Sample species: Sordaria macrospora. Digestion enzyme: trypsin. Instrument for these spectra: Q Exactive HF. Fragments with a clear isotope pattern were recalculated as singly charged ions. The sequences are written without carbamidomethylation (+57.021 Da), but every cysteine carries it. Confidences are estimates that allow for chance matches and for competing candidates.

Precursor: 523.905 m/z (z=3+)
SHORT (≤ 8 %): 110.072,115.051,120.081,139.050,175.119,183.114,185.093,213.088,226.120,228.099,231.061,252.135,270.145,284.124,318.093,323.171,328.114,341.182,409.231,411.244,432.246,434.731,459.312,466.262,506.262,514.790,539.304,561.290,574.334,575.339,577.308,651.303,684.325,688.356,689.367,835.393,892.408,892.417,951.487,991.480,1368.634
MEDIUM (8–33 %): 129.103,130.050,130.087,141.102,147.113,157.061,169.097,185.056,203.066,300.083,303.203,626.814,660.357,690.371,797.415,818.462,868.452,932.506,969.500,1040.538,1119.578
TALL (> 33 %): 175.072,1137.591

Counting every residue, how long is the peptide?
15 amino acid residues.

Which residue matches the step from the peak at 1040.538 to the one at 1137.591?
The two peaks differ by 97.053; this matches proline (P), residue mass 97.053.

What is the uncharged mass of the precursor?
It comes to 1568.693 Da, via (m/z − 1.00728) × 3.

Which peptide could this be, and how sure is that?
* DSDDPATAHVEEGVK - firm

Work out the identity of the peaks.
y1+ (147.113) | y3+ (303.203) | y4+ (432.246) | y5+ (561.290) | y6+ (660.357) | y7+ (797.415) | y8+ (868.452) | y8++ (434.731) | y9+ (969.500) | y10+ (1040.538) | y11+ (1137.591) | y12++ (626.814) | y13++ (684.325) | b2+ (203.066) | b3+ (318.093) | y1-H2O+ (129.103) | y1-NH3+ (130.087) | y9-H2O+ (951.487) | y11-H2O+ (1119.578) | b2-H2O+ (185.056) | b3-H2O+ (300.083) | a2+ (175.072) | int(PA-CO) (141.102) | int(PA) (169.097) | int(DP-CO) (185.093) | int(DP) (213.088) | int(DD) (231.061) | int(PAT-H2O) (252.135) | int(PAT) (270.145) | int(DPA) (284.124) | int(DDP) (328.114) | int(PATA) (341.182) | int(PATAHV) (577.308) | immonium H (110.072)